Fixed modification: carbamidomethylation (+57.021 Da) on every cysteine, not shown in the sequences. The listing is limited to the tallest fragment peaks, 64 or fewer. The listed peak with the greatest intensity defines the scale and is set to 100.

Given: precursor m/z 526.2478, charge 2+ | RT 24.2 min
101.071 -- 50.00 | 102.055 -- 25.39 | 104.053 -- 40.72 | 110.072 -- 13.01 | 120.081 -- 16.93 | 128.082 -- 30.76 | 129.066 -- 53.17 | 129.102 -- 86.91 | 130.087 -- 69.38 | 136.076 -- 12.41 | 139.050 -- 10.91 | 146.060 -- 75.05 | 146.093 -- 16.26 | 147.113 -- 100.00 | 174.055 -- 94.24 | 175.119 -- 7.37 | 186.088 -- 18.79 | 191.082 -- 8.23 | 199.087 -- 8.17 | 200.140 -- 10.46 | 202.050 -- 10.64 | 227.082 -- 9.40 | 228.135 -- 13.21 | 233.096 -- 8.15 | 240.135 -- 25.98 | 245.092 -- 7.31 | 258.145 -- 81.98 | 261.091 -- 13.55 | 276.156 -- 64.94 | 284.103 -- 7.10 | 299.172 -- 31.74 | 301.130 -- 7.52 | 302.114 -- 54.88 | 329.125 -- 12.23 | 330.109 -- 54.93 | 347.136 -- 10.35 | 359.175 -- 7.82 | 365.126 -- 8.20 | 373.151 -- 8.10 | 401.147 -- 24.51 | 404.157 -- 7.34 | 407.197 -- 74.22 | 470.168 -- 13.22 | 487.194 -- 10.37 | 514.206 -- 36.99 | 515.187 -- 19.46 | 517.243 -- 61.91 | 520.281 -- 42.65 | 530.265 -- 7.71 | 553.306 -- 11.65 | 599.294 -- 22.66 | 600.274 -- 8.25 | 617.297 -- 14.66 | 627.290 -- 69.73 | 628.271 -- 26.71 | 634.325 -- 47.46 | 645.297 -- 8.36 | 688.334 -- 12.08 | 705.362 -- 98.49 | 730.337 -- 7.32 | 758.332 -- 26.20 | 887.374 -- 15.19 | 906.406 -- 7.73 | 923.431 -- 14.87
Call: QW(diox)ANLMEK (confidence 90%)
Elemental formula: C45H70N12O15S | Calculated mass: 1050.4804 Da | Mass error: +0.6 ppm | Cleavages seen: 7 of 7 | From protein: Apolipoprotein E (Apoe, P08226) | Species: Mus musculus | Neutral mass: 1050.481 Da | Order taken from the database: none
Peak assignments:
101.071 -- 50.00 <a1> | 102.055 -- 25.39 <imm. E> | 104.053 -- 40.72 <imm. M> | 110.072 -- 13.01 <n/a> | 120.081 -- 16.93 <n/a> | 128.082 -- 30.76 <n/a> | 129.066 -- 53.17 <n/a> | 129.102 -- 86.91 <y1-H2O> | 130.087 -- 69.38 <y1-NH3> | 136.076 -- 12.41 <n/a> | 139.050 -- 10.91 <n/a> | 146.060 -- 75.05 <n/a> | 146.093 -- 16.26 <n/a> | 147.113 -- 100.00 <y1> | 174.055 -- 94.24 <n/a> | 175.119 -- 7.37 <n/a> | 186.088 -- 18.79 <internal AN> | 191.082 -- 8.23 <n/a> | 199.087 -- 8.17 <n/a> | 200.140 -- 10.46 <internal NL-CO> | 202.050 -- 10.64 <n/a> | 227.082 -- 9.40 <n/a> | 228.135 -- 13.21 <internal NL> | 233.096 -- 8.15 <internal ME-CO> | 240.135 -- 25.98 <n/a> | 245.092 -- 7.31 <n/a> | 258.145 -- 81.98 <y2-H2O> | 261.091 -- 13.55 <internal ME> | 276.156 -- 64.94 <y2> | 284.103 -- 7.10 <n/a> | 299.172 -- 31.74 <internal ANL> | 301.130 -- 7.52 <n/a> | 302.114 -- 54.88 <n/a> | 329.125 -- 12.23 <b2-H2O> | 330.109 -- 54.93 <b2-NH3> | 347.136 -- 10.35 <b2> | 359.175 -- 7.82 <internal NLM> | 365.126 -- 8.20 <n/a> | 373.151 -- 8.10 <n/a> | 401.147 -- 24.51 <b3-NH3> | 404.157 -- 7.34 <internal W(diox)AN> | 407.197 -- 74.22 <y3> | 470.168 -- 13.22 <n/a> | 487.194 -- 10.37 <n/a> | 514.206 -- 36.99 <b4-H2O> | 515.187 -- 19.46 <b4-NH3> | 517.243 -- 61.91 <prec-H2O++> | 520.281 -- 42.65 <y4> | 530.265 -- 7.71 <n/a> | 553.306 -- 11.65 <n/a> | 599.294 -- 22.66 <n/a> | 600.274 -- 8.25 <n/a> | 617.297 -- 14.66 <y5-NH3> | 627.290 -- 69.73 <b5-H2O> | 628.271 -- 26.71 <b5-NH3> | 634.325 -- 47.46 <y5> | 645.297 -- 8.36 <b5> | 688.334 -- 12.08 <y6-NH3> | 705.362 -- 98.49 <y6> | 730.337 -- 7.32 <n/a> | 758.332 -- 26.20 <b6-H2O> | 887.374 -- 15.19 <b7-H2O> | 906.406 -- 7.73 <y7-NH3> | 923.431 -- 14.87 <y7>

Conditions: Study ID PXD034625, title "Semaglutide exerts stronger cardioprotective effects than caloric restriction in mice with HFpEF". This one is from Mus musculus. Recorded for this sample: material: blood plasma. Enzyme used for proteolysis: trypsin. The spectra were recorded with HCD fragmentation.